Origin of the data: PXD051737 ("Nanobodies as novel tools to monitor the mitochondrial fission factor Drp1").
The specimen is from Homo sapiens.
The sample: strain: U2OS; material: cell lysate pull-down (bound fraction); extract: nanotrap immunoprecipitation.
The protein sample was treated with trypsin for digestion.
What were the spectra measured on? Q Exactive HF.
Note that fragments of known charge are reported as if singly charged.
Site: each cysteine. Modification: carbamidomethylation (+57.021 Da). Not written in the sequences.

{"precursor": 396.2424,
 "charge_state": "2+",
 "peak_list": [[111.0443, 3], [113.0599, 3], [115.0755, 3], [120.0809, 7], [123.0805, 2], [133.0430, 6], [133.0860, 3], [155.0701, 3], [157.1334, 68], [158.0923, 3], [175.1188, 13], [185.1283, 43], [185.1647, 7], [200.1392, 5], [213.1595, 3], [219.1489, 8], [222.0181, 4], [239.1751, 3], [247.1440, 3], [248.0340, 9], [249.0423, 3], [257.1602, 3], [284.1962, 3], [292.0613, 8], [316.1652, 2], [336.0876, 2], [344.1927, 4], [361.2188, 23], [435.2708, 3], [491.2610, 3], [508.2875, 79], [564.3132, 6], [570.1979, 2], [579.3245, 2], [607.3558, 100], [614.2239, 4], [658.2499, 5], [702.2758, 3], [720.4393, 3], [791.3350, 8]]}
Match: ALVFSVR (prob. 0.99)
Modifications: none | Elemental formula: C37H62N10O9 | Share of listed intensity explained: 80% | Bond coverage: 5 of 6 | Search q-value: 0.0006 | From protein: Poly(A) RNA polymerase, mitochondrial (MTPAP, Q9NVV4) | Neutral mass: 790.470 Da | Residues whose order the peaks leave open: S5-V6
What each peak is: [(175.1188, "y1+"), (361.2188, "y3+"), (508.2875, "y4+"), (607.3558, "y5+"), (720.4393, "y6+"), (185.1283, "b2+"), (284.1962, "b3+"), (158.0923, "y1-NH3+"), (257.1602, "y2-NH3+"), (344.1927, "y3-NH3+"), (491.2610, "y4-NH3+"), (157.1334, "a2+"), (185.1647, "int(LV-CO)"), (213.1595, "int(LV)"), (219.1489, "int(VF-CO)"), (247.1440, "int(VF)"), (120.0809, "F immonium")]